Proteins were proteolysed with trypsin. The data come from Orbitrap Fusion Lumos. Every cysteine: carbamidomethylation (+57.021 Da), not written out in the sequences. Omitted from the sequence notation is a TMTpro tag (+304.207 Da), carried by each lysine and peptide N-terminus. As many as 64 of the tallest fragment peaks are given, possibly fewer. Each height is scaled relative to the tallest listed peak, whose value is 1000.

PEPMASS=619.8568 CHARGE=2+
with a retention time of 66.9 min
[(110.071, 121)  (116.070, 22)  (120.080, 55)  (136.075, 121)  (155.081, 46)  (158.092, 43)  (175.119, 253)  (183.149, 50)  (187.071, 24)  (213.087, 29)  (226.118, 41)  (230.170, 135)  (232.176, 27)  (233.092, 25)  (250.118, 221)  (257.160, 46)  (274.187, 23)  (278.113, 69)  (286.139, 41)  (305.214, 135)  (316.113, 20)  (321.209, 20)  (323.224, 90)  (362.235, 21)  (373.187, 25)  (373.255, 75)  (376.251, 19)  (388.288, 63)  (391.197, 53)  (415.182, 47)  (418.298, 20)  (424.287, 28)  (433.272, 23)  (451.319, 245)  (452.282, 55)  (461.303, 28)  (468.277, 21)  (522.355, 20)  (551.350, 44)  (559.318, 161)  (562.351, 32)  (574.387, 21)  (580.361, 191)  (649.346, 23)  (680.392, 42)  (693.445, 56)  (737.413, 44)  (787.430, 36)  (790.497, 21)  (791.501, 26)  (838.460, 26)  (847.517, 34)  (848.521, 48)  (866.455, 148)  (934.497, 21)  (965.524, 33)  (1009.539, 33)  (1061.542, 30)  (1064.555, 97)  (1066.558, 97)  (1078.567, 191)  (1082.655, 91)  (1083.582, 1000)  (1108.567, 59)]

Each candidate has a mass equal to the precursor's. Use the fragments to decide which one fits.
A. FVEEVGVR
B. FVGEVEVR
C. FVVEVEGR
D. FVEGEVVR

Which one? D, FVEGEVVR. For the b and y ions, the match counts are 8 for A, 7 for B, 4 for C and 11 for D.

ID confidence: almost certain, 99%
Assignments: 120.080 (imm F) | 158.092 (y1-NH3) | 175.119 (y1) | 257.160 (y2-NH3) | 274.187 (y2) | 286.139 (internal VEG) | 305.214 (intact tag) | 316.113 (internal EGE) | 373.255 (y3) | 415.182 (internal VEGE) | 424.287 (a1) | 452.282 (b1) | 551.350 (b2) | 559.318 (y5) | 680.392 (b3) | 737.413 (b4) | 787.430 (y7) | 838.460 (a5) | 866.455 (b5) | 965.524 (b6)